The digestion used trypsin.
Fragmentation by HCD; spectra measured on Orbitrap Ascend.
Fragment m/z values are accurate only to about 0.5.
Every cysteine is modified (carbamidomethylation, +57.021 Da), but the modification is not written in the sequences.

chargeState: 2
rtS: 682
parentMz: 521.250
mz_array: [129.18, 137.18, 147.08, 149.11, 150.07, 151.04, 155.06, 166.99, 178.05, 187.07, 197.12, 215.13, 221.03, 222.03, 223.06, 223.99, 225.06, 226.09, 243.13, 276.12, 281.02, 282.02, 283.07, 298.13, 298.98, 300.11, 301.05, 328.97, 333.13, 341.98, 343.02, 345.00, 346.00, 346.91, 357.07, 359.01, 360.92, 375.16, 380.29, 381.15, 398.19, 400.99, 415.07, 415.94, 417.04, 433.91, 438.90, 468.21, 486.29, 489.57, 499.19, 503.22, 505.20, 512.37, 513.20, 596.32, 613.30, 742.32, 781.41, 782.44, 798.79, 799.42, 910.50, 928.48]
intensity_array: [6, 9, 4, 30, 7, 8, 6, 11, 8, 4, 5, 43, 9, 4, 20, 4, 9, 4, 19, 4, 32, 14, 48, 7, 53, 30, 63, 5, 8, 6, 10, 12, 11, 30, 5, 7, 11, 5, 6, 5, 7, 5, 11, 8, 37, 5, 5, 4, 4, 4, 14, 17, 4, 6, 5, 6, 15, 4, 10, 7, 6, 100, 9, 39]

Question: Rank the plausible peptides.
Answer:
1. LEGENTQDK[Label:13C(6)15N(2)]: 0.99

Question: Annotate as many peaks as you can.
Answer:
y1 +K[Label:13C(6)15N(2)] 155.06
y3 +QD 398.19
y4 +T 499.19
y5 +N 613.30
y6 +E 742.32
y7 +G 799.42
y8 +E 928.48
b2 +LE 243.13
y1-H2O 137.18
y3-H2O 380.29
y5-NH3 596.32
y7-H2O 781.41
b2-H2O 225.06
a2 215.13
prec-H2O^2 512.37

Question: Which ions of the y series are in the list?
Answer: y1, y3, y4, y5, y6, y7 and y8.

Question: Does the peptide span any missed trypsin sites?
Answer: No missed cleavages.

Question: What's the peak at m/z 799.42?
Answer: At m/z 799.42 the ion is y7, which denotes the last 7 residues (GENTQDK), charge 1+.